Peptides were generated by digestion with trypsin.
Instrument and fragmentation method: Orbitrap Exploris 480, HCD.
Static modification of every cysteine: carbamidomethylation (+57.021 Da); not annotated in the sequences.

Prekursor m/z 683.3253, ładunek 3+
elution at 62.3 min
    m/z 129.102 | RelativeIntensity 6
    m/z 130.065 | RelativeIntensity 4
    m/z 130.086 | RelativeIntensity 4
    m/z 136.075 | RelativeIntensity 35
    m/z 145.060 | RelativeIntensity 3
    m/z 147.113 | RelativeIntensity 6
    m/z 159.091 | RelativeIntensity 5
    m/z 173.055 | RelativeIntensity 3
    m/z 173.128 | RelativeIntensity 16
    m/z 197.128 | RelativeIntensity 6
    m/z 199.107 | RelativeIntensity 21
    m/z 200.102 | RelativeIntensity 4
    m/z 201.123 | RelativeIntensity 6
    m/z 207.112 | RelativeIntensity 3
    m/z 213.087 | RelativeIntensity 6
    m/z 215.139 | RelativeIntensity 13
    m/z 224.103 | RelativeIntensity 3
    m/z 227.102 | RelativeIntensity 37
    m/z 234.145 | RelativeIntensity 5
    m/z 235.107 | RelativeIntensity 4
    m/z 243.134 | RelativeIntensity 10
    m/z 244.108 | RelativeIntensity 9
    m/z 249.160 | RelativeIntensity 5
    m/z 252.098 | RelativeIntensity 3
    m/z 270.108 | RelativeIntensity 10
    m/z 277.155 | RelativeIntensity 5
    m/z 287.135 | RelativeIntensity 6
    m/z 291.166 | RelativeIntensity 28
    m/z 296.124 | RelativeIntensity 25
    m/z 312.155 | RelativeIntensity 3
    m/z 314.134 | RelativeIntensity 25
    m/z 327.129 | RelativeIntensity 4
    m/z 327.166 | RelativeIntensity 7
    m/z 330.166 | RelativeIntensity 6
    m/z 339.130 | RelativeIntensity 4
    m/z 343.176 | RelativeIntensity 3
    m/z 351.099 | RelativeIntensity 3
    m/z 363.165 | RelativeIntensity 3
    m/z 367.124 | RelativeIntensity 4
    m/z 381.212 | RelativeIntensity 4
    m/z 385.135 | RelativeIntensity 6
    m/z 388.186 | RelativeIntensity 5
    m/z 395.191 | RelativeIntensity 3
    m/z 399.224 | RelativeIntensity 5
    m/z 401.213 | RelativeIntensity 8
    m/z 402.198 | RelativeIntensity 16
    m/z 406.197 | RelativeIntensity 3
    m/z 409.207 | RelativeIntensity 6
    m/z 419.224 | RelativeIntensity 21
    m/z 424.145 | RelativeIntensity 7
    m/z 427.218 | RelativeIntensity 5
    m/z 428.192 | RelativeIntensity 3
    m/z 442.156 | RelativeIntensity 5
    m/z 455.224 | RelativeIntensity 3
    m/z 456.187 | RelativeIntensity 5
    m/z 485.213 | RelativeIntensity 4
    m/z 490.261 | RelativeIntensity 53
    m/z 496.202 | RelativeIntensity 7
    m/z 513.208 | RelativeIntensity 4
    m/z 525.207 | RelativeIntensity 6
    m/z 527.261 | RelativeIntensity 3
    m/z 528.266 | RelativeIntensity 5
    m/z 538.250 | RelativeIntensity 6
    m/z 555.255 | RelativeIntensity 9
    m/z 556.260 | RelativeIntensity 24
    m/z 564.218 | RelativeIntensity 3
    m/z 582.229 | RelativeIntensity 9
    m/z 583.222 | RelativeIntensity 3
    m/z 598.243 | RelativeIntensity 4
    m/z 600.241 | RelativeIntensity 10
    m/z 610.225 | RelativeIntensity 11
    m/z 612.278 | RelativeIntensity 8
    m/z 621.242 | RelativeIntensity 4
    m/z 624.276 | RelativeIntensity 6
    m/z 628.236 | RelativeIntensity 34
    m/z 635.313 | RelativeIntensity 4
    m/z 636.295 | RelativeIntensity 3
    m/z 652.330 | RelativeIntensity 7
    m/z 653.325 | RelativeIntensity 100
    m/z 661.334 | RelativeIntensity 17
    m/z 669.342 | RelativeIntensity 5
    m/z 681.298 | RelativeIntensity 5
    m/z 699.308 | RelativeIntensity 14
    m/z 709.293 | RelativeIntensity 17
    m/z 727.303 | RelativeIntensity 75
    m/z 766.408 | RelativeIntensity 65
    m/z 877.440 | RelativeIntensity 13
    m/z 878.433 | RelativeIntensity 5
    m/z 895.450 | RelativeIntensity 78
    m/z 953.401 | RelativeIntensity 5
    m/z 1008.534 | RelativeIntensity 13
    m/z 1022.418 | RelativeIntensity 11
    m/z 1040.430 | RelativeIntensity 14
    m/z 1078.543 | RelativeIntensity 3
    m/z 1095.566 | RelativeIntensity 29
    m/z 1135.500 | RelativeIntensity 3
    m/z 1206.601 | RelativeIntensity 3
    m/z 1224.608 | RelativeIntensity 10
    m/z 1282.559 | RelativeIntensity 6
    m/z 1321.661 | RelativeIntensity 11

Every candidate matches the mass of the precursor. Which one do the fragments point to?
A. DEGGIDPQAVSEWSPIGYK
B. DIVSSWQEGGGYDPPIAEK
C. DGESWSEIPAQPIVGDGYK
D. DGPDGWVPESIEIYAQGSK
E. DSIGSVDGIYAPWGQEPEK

The answer is DGPDGWVPESIEIYAQGSK, option D. The b and y ions that match come to 1 for A, 1 for B, 2 for C, 23 for D and 1 for E.

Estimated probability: 99%
Assigned peaks: 129.102 -> y1-H2O, 130.086 -> y1-NH3, 136.075 -> imm. Y, 145.060 -> a2, 147.113 -> y1, 159.091 -> imm. W, 173.055 -> b2, 173.128 -> SI-CO internal, 197.128 -> VP internal, 199.107 -> PE-CO internal, 200.102 -> AQ internal, 201.123 -> SI internal, 207.112 -> YA-CO internal, 213.087 -> PD internal, 215.139 -> IE-CO internal, 227.102 -> PE internal, 234.145 -> y2, 235.107 -> YA internal, 243.134 -> IE internal, 244.108 -> GW internal, 249.160 -> IY-CO internal, 252.098 -> b3-H2O, 270.108 -> b3, 277.155 -> IY internal, 291.166 -> y3, 296.124 -> PES-H2O internal, 312.155 -> ESI-H2O internal, 314.134 -> PES internal, 327.129 -> GPDG internal, 327.166 -> y6(2+), 330.166 -> ESI internal, 343.176 -> GWV internal, 363.165 -> YAQ internal, 367.124 -> b4-H2O, 385.135 -> b4, 388.186 -> EIY-H2O internal, 401.213 -> y4-H2O, 402.198 -> y4-NH3, 406.197 -> EIY internal, 419.224 -> y4, 424.145 -> b5-H2O, 427.218 -> PESI internal, 442.156 -> b5, 456.187 -> PDGW internal, 490.261 -> y5, 555.255 -> PDGWV internal, 556.260 -> PESIE internal, 600.241 -> a6, 610.225 -> b6-H2O, 628.236 -> b6, 635.313 -> y6-H2O, 636.295 -> y6-NH3, 652.330 -> y12-H2O(2+), 653.325 -> y6, 661.334 -> y12(2+), 669.342 -> PESIEI internal, 699.308 -> a7, 709.293 -> b7-H2O, 727.303 -> b7, 766.408 -> y7, 877.440 -> y8-H2O, 895.450 -> y8, 953.401 -> b9, 1008.534 -> y9, 1022.418 -> b10-H2O, 1040.430 -> b10, 1078.543 -> y10-NH3, 1095.566 -> y10, 1135.500 -> b11-H2O, 1206.601 -> y11-H2O, 1224.608 -> y11, 1282.559 -> b12, 1321.661 -> y12